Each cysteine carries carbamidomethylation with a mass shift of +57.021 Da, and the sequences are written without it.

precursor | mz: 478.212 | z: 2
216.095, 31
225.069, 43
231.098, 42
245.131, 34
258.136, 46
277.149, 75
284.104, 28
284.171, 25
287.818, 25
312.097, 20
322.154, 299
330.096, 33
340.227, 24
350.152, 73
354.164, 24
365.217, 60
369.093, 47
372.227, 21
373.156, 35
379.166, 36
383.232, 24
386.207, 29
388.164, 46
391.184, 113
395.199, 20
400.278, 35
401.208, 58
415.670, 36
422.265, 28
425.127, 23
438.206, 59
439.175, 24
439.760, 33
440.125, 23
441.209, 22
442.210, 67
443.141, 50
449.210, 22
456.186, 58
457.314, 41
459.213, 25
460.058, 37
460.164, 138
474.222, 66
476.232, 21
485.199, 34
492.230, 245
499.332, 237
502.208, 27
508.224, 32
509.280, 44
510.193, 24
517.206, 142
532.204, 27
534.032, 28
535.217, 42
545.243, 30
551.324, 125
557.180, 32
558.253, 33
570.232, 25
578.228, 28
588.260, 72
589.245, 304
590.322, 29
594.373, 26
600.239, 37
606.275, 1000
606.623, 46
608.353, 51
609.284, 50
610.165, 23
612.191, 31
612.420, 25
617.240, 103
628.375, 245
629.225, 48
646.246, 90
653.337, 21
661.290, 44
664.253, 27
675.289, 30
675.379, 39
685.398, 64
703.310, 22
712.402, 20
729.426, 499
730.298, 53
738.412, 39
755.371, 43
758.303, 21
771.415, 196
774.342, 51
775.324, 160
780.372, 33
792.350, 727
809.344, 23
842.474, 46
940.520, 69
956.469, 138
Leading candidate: YWNTDEK (good)
Modifications: none
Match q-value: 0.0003
Neutral mass: 954.409 Da
Fragment annotation: 391.184 (y3); 492.230 (y4); 606.275 (y5); 792.350 (y6); 350.152 (b2); 474.222 (y4-H2O); 588.260 (y5-H2O); 589.245 (y5-NH3); 774.342 (y6-H2O); 775.324 (y6-NH3); 388.164 (y6-NH3++); 322.154 (a2); 517.206 (int. WNTD)

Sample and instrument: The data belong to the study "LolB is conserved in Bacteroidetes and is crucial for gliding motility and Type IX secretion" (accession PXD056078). Material from Flavobacterium johnsoniae was analysed. Digestion: trypsin. The mass spectrometer used for acquisition was timsTOF Pro.